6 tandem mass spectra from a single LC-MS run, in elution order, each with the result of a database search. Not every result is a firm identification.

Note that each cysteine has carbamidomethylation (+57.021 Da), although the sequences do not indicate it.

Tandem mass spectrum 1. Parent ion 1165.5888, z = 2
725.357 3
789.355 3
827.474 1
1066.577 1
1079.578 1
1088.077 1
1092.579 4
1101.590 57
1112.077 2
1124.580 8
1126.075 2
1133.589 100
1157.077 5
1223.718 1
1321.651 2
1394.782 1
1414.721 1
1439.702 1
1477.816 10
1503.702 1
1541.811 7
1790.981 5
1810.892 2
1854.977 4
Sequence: RGM(ox)DVVDM(ox)GNPLSVPVGGATLGR (0.60)
Interpreted peaks:
b7-CH4SO+ 725.36
b7+ 789.36
y9+ 827.47
precursor-CH4SO++ 1133.59
precursor-NH3++ 1157.08
y13+ 1223.72
y15+ 1394.78
b14-CH4SO+ 1439.70
y16-CH4SO+ 1477.82
b14+ 1503.70
y16+ 1541.81
y19-CH4SO+ 1790.98
y19+ 1854.98

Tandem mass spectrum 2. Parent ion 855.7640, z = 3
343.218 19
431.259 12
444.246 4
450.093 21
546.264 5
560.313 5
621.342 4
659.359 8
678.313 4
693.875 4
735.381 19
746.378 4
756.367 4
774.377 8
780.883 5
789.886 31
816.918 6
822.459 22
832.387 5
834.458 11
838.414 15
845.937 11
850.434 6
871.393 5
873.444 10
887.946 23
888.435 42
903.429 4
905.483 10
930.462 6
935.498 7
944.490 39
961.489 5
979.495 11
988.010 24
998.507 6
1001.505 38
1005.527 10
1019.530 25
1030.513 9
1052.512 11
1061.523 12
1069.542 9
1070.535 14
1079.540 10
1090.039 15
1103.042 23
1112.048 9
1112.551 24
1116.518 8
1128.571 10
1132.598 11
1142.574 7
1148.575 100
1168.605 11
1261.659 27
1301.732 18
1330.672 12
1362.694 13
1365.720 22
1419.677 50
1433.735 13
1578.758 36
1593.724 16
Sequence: AAAAGFEKGIDRDFEPVLSM(ox)TPLN (0.90)
Chemical formula: C113H177N29O37S
Theoretical neutral mass: 2564.2581 Da
Interpreted peaks:
y4+ 444.25
y6+ 678.31
b8+ 746.38
y7-NH3+ 774.38
b15-H2O++ 780.88
b15++ 789.89
b16++ 838.41
y8-NH3+ 873.44
b17++ 887.95
b18++ 944.49
b19-NH3++ 979.50
b19++ 988.01
y18-NH3++ 1030.51
b20-H2O++ 1052.51
b20++ 1061.52
b21-H2O++ 1103.04
b21++ 1112.05
y19++ 1112.55
b15+ 1578.76

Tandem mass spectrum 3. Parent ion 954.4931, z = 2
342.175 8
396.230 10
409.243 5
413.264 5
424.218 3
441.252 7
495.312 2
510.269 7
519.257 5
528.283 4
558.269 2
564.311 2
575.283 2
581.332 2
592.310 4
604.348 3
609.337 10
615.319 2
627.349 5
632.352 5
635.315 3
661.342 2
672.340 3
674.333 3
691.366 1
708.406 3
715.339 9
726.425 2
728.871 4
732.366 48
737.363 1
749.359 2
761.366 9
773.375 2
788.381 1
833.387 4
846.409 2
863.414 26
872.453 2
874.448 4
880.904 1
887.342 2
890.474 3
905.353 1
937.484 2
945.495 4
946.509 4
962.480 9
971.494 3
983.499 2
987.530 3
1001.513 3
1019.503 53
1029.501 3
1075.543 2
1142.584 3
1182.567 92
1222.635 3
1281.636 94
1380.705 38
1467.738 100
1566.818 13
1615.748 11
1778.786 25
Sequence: AGVNVSVVYGVMPPEAYR (0.99)
Chemical formula: C86H134N22O25S
Theoretical neutral mass: 1906.9611 Da
Interpreted peaks:
b4+ 342.18
b5-NH3+ 424.22
b5+ 441.25
b6-H2O+ 510.27
b6+ 528.28
b7-H2O+ 609.34
b7+ 627.35
y5+ 635.32
b8-H2O+ 708.41
y6-NH3+ 715.34
b8+ 726.43
y6+ 732.37
y7+ 863.41
b9-NH3+ 872.45
y16++ 890.47
precursor-H2O++ 945.50
b10+ 946.51
y8+ 962.48
y9+ 1019.50
y10+ 1182.57
y11+ 1281.64
y12+ 1380.71
y13+ 1467.74
y14+ 1566.82

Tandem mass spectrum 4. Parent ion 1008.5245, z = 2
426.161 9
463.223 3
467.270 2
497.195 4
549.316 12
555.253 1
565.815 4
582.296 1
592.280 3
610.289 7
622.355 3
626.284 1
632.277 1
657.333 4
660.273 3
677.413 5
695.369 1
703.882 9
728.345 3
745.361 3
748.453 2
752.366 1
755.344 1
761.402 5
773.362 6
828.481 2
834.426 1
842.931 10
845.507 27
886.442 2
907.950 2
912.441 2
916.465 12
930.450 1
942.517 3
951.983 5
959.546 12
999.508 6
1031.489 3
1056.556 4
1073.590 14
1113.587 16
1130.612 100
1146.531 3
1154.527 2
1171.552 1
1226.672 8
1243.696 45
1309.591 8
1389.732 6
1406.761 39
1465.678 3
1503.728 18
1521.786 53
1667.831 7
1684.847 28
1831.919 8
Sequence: LAFYDYIGNNPAKGGLFR (0.99)
Chemical formula: C95H138N24O25
Theoretical neutral mass: 2015.0265 Da
Interpreted peaks:
y5+ 549.32
y11++ 565.82
a5+ 582.30
b5-H2O+ 592.28
b5+ 610.29
y12++ 622.36
y6+ 677.41
y13-NH3++ 695.37
y13++ 703.88
a6+ 745.36
y7+ 748.45
b6-H2O+ 755.34
y14++ 761.40
b6+ 773.36
y8-NH3+ 828.48
y15-NH3++ 834.43
y15++ 842.93
y8+ 845.51
b7+ 886.44
y16-NH3++ 907.95
y16++ 916.47
y9-NH3+ 942.52
y17++ 951.98
y9+ 959.55
precursor-H2O++ 999.51
y10-NH3+ 1056.56
y10+ 1073.59
y11-NH3+ 1113.59
y11+ 1130.61
b10-NH3+ 1154.53
b10+ 1171.55
y12-NH3+ 1226.67
y12+ 1243.70
y13-NH3+ 1389.73
y13+ 1406.76
y14+ 1521.79
y15-NH3+ 1667.83
y15+ 1684.85
y16+ 1831.92

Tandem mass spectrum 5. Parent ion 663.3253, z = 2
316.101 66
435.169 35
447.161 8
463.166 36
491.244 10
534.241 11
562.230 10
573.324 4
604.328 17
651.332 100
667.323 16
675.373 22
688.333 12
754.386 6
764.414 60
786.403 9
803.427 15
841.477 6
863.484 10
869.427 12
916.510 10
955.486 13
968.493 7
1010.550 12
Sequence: (pyro)-QGM(ox)FVIPFMTR (0.90)
Chemical formula: C61H92N14O15S2
Theoretical neutral mass: 1324.6308 Da
Interpreted peaks:
b3+ 316.10
a4+ 435.17
b4+ 463.17
a5+ 534.24
b5+ 562.23
y5+ 651.33
y6+ 764.41
y7+ 863.48
y8+ 1010.55
Looks chimeric with: IGPEYAGPLGILQALADGTK, charge 3, m/z 662.03; its peaks: y5+ 491.24, y6+ 604.33, y7+ 675.37, b7+ 688.33, y8+ 803.43, y9+ 916.51, b10+ 955.49

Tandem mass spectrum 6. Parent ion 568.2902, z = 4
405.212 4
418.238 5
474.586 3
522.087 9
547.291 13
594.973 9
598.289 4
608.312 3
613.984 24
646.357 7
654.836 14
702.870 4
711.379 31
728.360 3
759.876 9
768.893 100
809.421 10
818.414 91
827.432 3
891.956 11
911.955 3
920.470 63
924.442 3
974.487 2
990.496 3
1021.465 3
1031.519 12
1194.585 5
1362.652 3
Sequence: ESTLGFVDLLRDDYVEKDR (0.99)
Chemical formula: C99H156N26O35
Theoretical neutral mass: 2269.1226 Da
Interpreted peaks:
y6++ 405.21
y3+ 418.24
y11+++ 474.59
y4+ 547.29
y14+++ 594.97
y9++ 598.29
y15+++ 613.98
y5+ 646.36
y10++ 654.84
y11-NH3++ 702.87
y11++ 711.38
y12-H2O++ 759.88
y12++ 768.89
y6+ 809.42
y13++ 818.41
y14++ 891.96
y15-NH3++ 911.96
y15++ 920.47
y7+ 924.44
y8-H2O+ 1021.47

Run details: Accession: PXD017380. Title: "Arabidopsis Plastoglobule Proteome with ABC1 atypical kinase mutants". Sample: Arabidopsis thaliana. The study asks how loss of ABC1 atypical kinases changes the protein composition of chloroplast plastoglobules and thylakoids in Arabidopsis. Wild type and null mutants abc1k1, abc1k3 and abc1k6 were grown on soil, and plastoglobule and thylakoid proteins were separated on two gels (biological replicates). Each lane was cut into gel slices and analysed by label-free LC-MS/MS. Sample details: strain: Col-0; time: 2.5 weeks growth; medium: soil, 16 hour photoperiod. Digestion enzyme: trypsin. Tandem mass spectra were obtained on Q Exactive.